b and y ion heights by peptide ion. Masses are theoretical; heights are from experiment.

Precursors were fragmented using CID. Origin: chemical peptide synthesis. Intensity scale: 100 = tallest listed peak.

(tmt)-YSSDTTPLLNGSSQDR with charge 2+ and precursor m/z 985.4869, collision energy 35
682.325; 100 b4
1288.649; 81 y12
1086.554; 61 y10
884.420; 42 b6
783.372; 23 b5
1795.855; 23 b15
763.333; 16 y7
1094.557; 16 b8
1577.740; 16 y15
393.234; 13 b1
876.417; 13 y8
1187.601; 13 y11
1207.641; 13 b9
1321.684; 13 b10
480.266; 10 b2
649.290; 10 y6
1490.708; 10 y14
567.298; 6 b3
702.342; 6 y13++
745.858; 6 y14++
1403.676; 6 y13
505.237; 3 y4
1465.737; 3 b12

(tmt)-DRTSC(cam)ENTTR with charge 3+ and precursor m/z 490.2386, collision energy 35
276.167; 100 y2
647.798; 91 b9++
597.275; 61 b8++
546.751; 57 b7++
175.119; 43 y1
377.214; 43 y3
562.759; 43 y9++
620.300; 43 y5
345.197; 35 b1
251.153; 26 b2++
434.185; 22 y7++
602.346; 22 b3
780.331; 17 y6
867.362; 13 y7
425.208; 9 b5++
968.410; 9 y8
138.587; 4 y2++
301.677; 4 b3++
689.378; 4 b4

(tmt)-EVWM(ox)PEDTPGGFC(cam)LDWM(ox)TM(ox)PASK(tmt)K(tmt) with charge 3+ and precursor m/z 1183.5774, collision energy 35
1132.518; 100 b7
1209.107; 91 y17++
1379.668; 82 y20++
988.656; 64 y5
791.396; 55 b4
785.430; 45 y9++
1158.583; 36 y16++
1110.057; 27 y15++
1135.691; 27 y6
1233.566; 27 b8
1546.226; 27 y22++
1979.872; 27 b15
458.281; 18 b2
494.831; 18 y5++
644.361; 18 b3
1017.491; 9 b6
1587.228; 9 b23++
1591.730; 9 b12
1595.760; 9 y23++

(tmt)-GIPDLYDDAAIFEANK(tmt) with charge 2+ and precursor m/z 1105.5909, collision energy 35
612.355; 100 b4
1810.906; 85 y14
1207.652; 78 y9
1003.530; 76 b7
837.467; 68 y5
1598.826; 68 y12
1092.625; 62 y8
1118.557; 61 b8
400.276; 55 b2
561.356; 35 y3
950.551; 34 y6
1373.715; 34 b11
1260.631; 31 b10
1021.588; 30 y7
1322.679; 30 y10
1189.594; 23 b9
1485.742; 23 y11
725.440; 21 b5
888.503; 20 b6
690.398; 19 y4
1649.826; 17 b13
490.319; 16 y2
1520.783; 13 b12
376.276; 12 y1
905.957; 8 y14++
1720.863; 7 b14
1834.906; 7 b15
604.330; 6 y9++
1713.853; 4 y13
962.499; 2 y15++
497.328; 1 b3
1923.990; 1 y15

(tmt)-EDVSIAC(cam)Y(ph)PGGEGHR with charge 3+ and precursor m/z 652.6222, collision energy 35
709.338; 100 y7
844.461; 67 b6
355.172; 46 y7++
773.424; 42 b5
592.221; 34 y10++
556.703; 30 y9++
612.285; 20 y6
1247.522; 18 b8
660.340; 14 b4
952.367; 14 y8
476.687; 12 y8++
891.374; 12 b14++
573.308; 11 b3
1112.398; 10 y9
369.199; 9 y3
474.240; 8 b2
741.813; 8 y13++
1004.492; 8 b7
555.263; 7 y5
692.279; 5 y12++
498.242; 4 y4
1183.435; 4 y10
359.213; 3 b1
306.646; 1 y6++
312.178; 1 y2